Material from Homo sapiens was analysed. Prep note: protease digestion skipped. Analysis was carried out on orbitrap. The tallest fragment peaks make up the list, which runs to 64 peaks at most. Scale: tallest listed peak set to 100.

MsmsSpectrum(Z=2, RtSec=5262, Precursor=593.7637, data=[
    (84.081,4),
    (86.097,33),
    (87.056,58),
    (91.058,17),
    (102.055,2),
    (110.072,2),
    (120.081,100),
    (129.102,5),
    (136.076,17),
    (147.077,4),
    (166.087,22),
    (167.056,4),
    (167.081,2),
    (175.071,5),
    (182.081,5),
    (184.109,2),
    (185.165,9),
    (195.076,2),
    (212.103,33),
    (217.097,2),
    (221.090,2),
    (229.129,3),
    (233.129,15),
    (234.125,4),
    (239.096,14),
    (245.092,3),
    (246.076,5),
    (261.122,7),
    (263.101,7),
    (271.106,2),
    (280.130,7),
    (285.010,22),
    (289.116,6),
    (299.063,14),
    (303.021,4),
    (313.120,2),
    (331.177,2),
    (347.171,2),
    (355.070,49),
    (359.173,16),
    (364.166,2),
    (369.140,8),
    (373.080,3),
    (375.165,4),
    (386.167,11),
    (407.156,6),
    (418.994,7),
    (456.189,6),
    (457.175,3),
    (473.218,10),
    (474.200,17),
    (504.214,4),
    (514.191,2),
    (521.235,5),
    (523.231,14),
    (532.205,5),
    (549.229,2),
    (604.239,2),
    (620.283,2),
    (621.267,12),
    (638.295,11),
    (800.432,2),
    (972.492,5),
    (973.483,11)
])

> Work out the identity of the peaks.
y1 at 166.087; y2 at 280.130; y5 at 638.295; b2 at 175.071; b3 at 289.116; b4 at 386.167; b5 at 549.229; y2-NH3 at 263.101; y4-H2O at 523.231; y5-NH3 at 621.267; b3-H2O at 271.106; b4-NH3 at 369.140; b5-NH3 at 532.205; a2 at 147.077; a3 at 261.122; a5 at 521.235; internal-PNF at 359.173; internal-NPY at 375.165; internal-PNFN at 473.218; imm(N) at 87.056; imm(F) at 120.081; imm(Y) at 136.076

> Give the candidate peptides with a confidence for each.
SSNPYPNFNF (confidence 99%)